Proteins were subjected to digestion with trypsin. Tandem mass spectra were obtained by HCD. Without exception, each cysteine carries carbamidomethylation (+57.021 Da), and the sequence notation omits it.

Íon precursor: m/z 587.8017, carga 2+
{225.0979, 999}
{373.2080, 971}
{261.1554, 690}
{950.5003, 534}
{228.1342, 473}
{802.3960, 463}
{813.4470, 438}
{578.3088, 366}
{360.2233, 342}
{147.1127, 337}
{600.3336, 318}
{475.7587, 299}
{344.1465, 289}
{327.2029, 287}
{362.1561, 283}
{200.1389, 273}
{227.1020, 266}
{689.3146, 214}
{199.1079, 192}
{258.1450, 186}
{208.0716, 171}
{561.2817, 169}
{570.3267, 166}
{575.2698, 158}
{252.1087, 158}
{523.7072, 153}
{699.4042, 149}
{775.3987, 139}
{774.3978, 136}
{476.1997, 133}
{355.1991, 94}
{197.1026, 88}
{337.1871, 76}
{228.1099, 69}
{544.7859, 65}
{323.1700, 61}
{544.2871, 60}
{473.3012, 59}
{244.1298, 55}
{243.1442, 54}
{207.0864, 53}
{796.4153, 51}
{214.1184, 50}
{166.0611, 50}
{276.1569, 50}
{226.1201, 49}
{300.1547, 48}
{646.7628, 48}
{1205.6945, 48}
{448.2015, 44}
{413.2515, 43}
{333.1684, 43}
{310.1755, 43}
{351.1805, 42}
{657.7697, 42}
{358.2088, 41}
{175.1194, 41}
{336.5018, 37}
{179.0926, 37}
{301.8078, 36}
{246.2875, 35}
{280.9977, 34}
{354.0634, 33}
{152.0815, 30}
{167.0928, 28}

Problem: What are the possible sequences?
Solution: SHHNVGGLPEK (prob. 99%)

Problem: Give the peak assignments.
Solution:
- y1+, 147.11
- a2+, 197.10
- int PE-CO, 199.11
- b2-H2O+, 207.09
- int NV, 214.12
- b2+, 225.10
- int PE, 227.10
- int GGL, 228.13
- int HN, 252.11
- y2-H2O+, 258.15
- y2+, 276.16
- int VGGL, 327.20
- b3-H2O+, 344.15
- int HNV, 351.18
- y3-H2O+, 355.20
- b3+, 362.16
- y3+, 373.21
- y9++, 475.76
- b4+, 476.20
- y10++, 544.29
- y10++ 13C, 544.79
- b5+, 575.27
- y6+, 600.33
- b7+, 689.31
- y7+, 699.40
- a8+, 774.40
- y8-NH3+, 796.42
- b8+, 802.40
- y8+, 813.45
- y9+, 950.50

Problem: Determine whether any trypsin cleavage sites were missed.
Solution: No, none.

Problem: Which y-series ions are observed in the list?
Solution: y1, y2, y3, y6, y7, y8, y9 and y10.

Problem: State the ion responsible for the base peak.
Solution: The ion observed at m/z 225.0979 is b2+. It represents the first 2 residues (SH), charge 1+.